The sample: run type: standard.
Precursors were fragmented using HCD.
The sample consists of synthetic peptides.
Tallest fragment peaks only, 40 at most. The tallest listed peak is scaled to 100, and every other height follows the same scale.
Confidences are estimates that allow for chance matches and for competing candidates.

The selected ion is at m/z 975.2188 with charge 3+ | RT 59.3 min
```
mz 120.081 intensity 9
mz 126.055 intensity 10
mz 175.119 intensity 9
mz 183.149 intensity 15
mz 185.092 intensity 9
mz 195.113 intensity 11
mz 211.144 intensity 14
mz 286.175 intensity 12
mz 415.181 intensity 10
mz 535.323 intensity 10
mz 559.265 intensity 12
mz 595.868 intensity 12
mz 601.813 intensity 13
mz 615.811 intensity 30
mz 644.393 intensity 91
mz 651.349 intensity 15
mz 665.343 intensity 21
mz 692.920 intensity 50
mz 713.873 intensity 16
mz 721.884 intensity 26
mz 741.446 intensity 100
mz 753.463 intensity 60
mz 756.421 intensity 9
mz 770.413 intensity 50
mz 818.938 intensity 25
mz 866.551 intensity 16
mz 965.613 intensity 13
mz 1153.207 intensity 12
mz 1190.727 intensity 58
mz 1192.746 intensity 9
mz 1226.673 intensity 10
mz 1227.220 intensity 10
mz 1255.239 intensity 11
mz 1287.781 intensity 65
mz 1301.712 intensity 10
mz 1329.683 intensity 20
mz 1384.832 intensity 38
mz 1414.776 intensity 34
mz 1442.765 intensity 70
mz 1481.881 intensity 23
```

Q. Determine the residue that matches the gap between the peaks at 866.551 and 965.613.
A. It works out to 99.062, which fits valine (V) (residue mass 99.068).

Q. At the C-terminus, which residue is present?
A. R = arginine.

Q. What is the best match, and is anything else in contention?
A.
1. PSTEGFGGLDRLVLPPPPQVLPLLSPAR, 0.99

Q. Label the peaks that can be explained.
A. {"y14^2": 741.45, "y12^2": 644.39, "b14": 1442.77, "y12": 1287.78, "y7": 753.46, "y11": 1190.73, "y13^2": 692.92, "b15^2": 770.41, "y13": 1384.83, "a14": 1414.78, "b12^2": 615.81, "b14^2": 721.88, "b16^2": 818.94, "y14": 1481.88, "b13^2": 665.34, "b13": 1329.68, "y8": 866.55, "internal LP-CO": 183.15, "internal LP": 211.14, "y9": 965.61, "y11^2": 595.87, "b11^2": 559.27, "internal PP": 195.11, "y24^2": 1255.24, "b4": 415.18, "internal PPQVL": 535.32, "y1": 175.12, "b2": 185.09, "immonium F": 120.08}

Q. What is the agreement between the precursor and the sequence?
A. The deviation from the calculated m/z of 975.2183 is +0.5 ppm.

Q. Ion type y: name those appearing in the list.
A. y1, y7, y8, y9, y11, y12, y13, y14 and y24.

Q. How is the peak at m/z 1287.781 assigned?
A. The ion at m/z 1287.781 is y12, corresponding to the last 12 residues (PPQVLPLLSPAR), charge 1+.